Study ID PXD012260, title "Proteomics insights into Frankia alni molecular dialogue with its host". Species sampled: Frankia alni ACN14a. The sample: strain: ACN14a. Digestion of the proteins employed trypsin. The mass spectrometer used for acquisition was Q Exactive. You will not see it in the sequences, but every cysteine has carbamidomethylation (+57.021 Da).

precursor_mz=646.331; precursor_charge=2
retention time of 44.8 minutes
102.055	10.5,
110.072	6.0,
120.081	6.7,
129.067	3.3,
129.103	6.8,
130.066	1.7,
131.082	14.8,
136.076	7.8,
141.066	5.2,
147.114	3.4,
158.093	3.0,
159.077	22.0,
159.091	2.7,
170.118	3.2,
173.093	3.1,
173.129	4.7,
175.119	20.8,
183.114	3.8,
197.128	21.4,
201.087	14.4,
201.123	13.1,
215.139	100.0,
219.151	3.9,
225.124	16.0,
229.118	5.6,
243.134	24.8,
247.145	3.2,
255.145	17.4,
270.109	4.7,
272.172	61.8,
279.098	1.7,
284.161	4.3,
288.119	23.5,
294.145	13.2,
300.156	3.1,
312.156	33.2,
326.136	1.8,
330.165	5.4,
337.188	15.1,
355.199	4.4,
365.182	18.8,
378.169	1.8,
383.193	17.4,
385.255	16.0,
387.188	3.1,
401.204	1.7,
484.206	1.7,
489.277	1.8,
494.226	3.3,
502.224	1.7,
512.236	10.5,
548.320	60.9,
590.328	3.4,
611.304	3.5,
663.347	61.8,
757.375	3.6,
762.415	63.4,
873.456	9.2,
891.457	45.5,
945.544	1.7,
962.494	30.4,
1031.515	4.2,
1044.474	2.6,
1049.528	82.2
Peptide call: ELSAEVDYIPR
Probability correct: 0.99
Competing matches: none found
Molecular formula: C57H90N14O20; Matched intensity: 85%; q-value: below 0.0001; Species: Frankia alni; Precursor neutral mass: 1290.647 Da; Order taken from the database: E1-L2
Peak labels: 102.055: a1, 131.082: internal SA-CO, 136.076: imm Y, 141.066: internal SA-H2O, 158.093: y1-NH3, 159.077: internal SA, 173.093: internal AE-CO, 173.129: internal LS-CO, 175.119: y1, 183.114: internal LS-H2O, 201.087: internal AE, 201.123: internal LS, 215.139: a2, 225.124: b2-H2O, 229.118: internal EV, 243.134: b2, 255.145: y2-NH3, 270.109: internal SAE-H2O, 272.172: y2, 279.098: internal DY, 288.119: internal SAE, 300.156: internal AEV, 312.156: b3-H2O, 330.165: b3, 378.169: internal VDY, 383.193: b4-H2O, 385.255: y3, 387.188: internal SAEV, 401.204: b4, 512.236: b5-H2O, 548.320: y4, 611.304: b6-H2O, 663.347: y5, 762.415: y6, 891.457: y7, 962.494: y8, 1031.515: y9-H2O, 1049.528: y9